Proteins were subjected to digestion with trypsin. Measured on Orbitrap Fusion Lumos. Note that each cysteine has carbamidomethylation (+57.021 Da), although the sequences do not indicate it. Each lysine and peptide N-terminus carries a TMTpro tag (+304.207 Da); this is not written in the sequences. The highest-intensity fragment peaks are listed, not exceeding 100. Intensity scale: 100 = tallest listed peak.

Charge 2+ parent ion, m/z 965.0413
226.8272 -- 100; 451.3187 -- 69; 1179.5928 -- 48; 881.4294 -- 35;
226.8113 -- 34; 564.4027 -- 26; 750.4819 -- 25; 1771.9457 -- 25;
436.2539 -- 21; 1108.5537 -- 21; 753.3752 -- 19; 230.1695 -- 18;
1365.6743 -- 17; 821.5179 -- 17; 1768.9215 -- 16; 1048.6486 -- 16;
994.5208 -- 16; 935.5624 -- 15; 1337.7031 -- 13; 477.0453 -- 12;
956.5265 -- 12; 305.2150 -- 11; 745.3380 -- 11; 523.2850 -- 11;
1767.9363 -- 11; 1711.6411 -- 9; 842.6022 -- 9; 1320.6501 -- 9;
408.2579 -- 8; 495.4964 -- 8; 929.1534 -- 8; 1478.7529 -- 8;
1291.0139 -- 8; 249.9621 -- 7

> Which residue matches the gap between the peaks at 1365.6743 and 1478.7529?
Measured gap 113.0786 versus residue mass 113.0841: a match to leucine or isoleucine (L/I).

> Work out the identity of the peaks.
[(451.3187, "y1+"), (1179.5928, "b8+"), (881.4294, "b5+"), (564.4027, "y2+"), (750.4819, "y3+"), (436.2539, "b1+"), (1108.5537, "b7+"), (753.3752, "b4+"), (1365.6743, "b9+"), (821.5179, "y4+"), (1048.6486, "y6+"), (994.5208, "b6+"), (935.5624, "y5+"), (956.5265, "precursor-NH3++"), (305.2150, "cleaved tag"), (523.2850, "b2+"), (408.2579, "a1+"), (1478.7529, "b10+")]

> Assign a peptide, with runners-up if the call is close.
MSTEQLNAWIK
Probability: 99%